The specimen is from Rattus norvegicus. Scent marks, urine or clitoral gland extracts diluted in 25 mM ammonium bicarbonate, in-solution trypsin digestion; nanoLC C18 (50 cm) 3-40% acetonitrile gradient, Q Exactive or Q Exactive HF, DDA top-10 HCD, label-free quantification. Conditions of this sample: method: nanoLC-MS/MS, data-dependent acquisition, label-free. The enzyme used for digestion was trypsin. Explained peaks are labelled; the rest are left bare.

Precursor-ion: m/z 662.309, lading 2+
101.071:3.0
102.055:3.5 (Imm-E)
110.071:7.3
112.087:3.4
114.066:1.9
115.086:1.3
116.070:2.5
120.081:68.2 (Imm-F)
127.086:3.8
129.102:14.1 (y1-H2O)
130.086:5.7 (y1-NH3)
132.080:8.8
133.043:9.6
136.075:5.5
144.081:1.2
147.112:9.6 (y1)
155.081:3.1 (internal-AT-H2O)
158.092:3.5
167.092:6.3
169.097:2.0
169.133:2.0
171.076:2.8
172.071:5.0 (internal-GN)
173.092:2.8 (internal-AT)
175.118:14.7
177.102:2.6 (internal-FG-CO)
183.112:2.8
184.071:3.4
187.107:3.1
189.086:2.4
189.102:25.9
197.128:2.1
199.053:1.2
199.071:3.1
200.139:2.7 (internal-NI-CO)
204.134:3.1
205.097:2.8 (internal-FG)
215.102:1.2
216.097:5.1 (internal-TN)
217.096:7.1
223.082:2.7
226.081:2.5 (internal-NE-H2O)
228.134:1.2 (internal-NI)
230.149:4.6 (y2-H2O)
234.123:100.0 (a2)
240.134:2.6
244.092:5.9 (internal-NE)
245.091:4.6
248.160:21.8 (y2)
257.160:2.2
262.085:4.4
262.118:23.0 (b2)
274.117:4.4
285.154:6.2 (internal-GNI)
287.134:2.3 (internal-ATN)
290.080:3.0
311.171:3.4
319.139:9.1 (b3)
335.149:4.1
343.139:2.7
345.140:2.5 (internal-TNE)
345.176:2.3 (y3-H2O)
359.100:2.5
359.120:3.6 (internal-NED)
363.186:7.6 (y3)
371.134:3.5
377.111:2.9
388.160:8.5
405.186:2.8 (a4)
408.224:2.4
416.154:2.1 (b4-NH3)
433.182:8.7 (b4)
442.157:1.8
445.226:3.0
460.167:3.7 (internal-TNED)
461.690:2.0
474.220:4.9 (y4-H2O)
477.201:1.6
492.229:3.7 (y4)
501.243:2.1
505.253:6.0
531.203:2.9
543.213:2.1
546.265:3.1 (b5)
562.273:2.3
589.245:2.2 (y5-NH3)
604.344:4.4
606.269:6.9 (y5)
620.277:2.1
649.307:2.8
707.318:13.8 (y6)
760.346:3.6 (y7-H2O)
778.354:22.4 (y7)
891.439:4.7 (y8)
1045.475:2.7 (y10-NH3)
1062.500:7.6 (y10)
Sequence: (cam)-GFGNIATNEDTK
Probability correct: 0.70